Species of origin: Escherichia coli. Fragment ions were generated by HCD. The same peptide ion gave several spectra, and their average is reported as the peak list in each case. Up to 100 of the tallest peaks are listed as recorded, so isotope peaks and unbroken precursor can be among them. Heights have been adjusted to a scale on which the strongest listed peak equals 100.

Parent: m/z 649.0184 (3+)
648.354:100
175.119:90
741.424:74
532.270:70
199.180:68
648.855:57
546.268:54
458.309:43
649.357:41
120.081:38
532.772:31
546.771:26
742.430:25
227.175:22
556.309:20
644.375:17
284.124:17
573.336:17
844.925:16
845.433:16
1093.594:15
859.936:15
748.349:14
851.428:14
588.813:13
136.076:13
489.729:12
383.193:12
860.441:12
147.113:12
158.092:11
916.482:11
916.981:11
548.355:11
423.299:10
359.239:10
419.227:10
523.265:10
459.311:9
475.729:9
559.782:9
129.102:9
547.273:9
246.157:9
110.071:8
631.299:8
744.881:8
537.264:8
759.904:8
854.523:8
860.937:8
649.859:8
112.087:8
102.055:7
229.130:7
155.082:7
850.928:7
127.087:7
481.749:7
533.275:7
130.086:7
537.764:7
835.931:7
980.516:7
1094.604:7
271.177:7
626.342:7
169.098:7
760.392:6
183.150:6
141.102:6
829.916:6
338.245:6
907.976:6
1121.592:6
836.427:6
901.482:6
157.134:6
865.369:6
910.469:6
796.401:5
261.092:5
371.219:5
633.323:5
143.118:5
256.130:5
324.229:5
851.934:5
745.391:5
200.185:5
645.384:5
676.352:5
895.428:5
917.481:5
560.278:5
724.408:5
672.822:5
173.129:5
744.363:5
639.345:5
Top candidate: IIAESISLPEIPADVLAR + a potassium ion in place of a proton (+37.956 Da) (site open)
Confidence in the match: firm, 99%
Also possible: none close
Protein match: Ribosomal protein S12 methylthiotransferase accessory factor YcaO (ycaO, P75838)
Position in protein: 209-226
Fragment annotation: y1 = 175.119, y7 = 741.424, a2 = 199.180, y4 = 458.309, y7 13C = 742.430, b2 = 227.175, y5-NH3 = 556.309, y6 = 644.375, internal-PAD = 284.124, y5 = 573.336, y16^2+ = 859.936, y16-NH3^2+ = 851.428, internal-PADV = 383.193, y16^2+ 13C = 860.441, y1-NH3 = 158.092, y17^2+ = 916.482, y17^2+ 13C = 916.981, y3 = 359.239, y4 13C = 459.311, y10^2+ = 559.782, y2 = 246.157, y14^2+ = 759.904, y8 = 854.523, y16^2+ 13C2 = 860.937, immonium R-NH3 = 112.087, immonium E = 102.055, y2-NH3 = 229.130, y16-H2O^2+ = 850.928, internal-PA = 169.098, internal-PA-CO = 141.102, y17-NH3^2+ = 907.976, y7^2+ = 371.219, y16-NH3^2+ 13C = 851.934, a2 13C = 200.185, y6 13C = 645.384, y17^2+ 13C2 = 917.481, y10^2+ 13C = 560.278, y7-NH3 = 724.408